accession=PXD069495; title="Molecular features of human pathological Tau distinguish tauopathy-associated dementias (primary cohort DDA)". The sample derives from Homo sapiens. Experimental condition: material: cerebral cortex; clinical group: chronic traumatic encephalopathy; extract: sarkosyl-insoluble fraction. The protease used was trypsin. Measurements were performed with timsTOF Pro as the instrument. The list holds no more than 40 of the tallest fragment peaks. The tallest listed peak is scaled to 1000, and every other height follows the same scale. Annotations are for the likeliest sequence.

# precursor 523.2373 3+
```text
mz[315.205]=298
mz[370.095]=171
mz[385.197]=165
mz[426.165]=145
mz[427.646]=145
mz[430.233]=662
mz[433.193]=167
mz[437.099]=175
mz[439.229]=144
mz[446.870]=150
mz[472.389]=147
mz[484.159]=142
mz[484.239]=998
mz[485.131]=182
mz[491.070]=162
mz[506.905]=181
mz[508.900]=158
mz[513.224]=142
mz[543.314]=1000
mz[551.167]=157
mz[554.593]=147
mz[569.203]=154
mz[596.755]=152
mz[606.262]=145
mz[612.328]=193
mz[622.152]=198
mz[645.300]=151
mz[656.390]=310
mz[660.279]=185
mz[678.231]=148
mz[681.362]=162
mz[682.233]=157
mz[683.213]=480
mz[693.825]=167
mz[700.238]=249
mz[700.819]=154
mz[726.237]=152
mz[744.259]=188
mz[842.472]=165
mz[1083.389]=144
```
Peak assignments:
mz,ion
315.205,y3
430.233,y4
543.314,y5
656.390,y6
842.472,y7
726.237,b6
439.229,b4-H2O
Peptide: NQTLTDWLLDAPK with an iron(III) ion in place of three protons (+52.911 Da) (unlocalised)
Conf.: 40%
Measured neutral mass: 1566.690 Da